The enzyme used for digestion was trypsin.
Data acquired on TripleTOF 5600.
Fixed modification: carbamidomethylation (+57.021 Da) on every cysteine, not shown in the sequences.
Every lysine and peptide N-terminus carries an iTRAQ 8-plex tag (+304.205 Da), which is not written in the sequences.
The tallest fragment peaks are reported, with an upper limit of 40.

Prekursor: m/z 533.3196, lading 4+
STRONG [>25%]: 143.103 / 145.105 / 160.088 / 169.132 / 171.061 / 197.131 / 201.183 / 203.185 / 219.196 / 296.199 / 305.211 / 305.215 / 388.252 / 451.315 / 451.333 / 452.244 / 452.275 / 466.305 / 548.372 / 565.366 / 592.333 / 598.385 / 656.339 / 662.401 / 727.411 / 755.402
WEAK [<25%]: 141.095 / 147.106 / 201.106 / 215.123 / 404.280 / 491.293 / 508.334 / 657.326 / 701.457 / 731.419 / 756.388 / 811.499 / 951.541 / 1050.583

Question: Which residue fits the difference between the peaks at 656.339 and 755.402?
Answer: Between the peaks lies a gap of 99.063, matching valine (V), for which the residue mass is 99.068.

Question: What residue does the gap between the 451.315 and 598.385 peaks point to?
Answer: Peak-to-peak difference 147.070; matches phenylalanine (F), residue mass 147.068.

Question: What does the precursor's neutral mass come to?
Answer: 2129.249 Da, found by subtracting 1.00728 from the m/z and multiplying the difference by 4.

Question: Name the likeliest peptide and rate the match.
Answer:
1. M[Oxidation]FGVPVVVAVNVFK (prob. 0.99)

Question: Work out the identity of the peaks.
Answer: 305.211 -> tag ion, 451.315 -> y1, 452.244 -> b1, 565.366 -> int(PVVVAV), 592.333 -> b3-CH4SO, 598.385 -> y2, 656.339 -> b3, 727.411 -> a4, 755.402 -> b4, 811.499 -> y4, 951.541 -> b6, 1050.583 -> b7

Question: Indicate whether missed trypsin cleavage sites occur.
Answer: Missed cleavages: none.

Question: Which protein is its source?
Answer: C-1-tetrahydrofolate synthase, cytoplasmic (Mthfd1, Q922D8), residues 747 to 760.

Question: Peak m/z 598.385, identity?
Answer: What appears at m/z 598.385 is y2, namely the last 2 residues (FK), charge 1+.